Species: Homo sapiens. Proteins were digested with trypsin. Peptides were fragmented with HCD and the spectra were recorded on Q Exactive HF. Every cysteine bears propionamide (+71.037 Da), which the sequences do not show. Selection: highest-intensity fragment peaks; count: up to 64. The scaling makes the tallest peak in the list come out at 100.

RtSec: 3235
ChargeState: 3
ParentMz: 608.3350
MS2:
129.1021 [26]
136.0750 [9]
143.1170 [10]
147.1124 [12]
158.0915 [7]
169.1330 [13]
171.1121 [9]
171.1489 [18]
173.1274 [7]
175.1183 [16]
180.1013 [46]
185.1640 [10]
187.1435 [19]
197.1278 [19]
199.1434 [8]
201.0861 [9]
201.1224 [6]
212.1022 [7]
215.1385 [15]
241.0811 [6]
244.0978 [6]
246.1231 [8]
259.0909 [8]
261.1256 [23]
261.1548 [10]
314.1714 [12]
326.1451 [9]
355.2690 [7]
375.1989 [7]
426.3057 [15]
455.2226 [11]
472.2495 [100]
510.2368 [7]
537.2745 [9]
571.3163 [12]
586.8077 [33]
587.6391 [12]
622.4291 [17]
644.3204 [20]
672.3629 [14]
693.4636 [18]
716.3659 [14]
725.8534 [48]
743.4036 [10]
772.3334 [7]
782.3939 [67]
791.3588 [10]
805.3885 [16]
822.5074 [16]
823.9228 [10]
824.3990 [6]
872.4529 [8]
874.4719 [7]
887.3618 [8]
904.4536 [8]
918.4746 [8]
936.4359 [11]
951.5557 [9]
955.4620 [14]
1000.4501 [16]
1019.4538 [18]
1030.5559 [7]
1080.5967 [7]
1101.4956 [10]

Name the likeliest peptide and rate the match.
1. KLIAPVAEEEATVPNNK (confidence 0.99)

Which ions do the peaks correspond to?
147.1124 (y1) | 261.1548 (y2) | 375.1989 (y3) | 472.2495 (y4) | 571.3163 (y5) | 672.3629 (y6) | 743.4036 (y7) | 872.4529 (y8) | 355.2690 (b3) | 426.3057 (b4) | 622.4291 (b6) | 693.4636 (b7) | 822.5074 (b8) | 951.5557 (b9) | 1080.5967 (b10) | 129.1021 (y1-H2O) | 455.2226 (y4-NH3) | 725.8534 (y14-H2O²⁺) | 782.3939 (y15-H2O²⁺) | 169.1330 (b3-H2O²⁺) | 143.1170 (int VA-CO) | 171.1121 (int VA) | 173.1274 (int TV-CO) | 197.1278 (int PV) | 201.0861 (int AE) | 201.1224 (int TV) | 212.1022 (int PN) | 241.0811 (int EE-H2O) | 259.0909 (int EE) | 326.1451 (int PNN)

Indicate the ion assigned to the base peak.
m/z 472.2495, ion y4, the last 4 residues (PNNK), charge 1+.

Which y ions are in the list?
y1, y2, y3, y4, y5, y6, y7 and y8.

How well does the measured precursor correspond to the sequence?
Compared with the calculated m/z (608.3352), the error amounts to -0.3 ppm.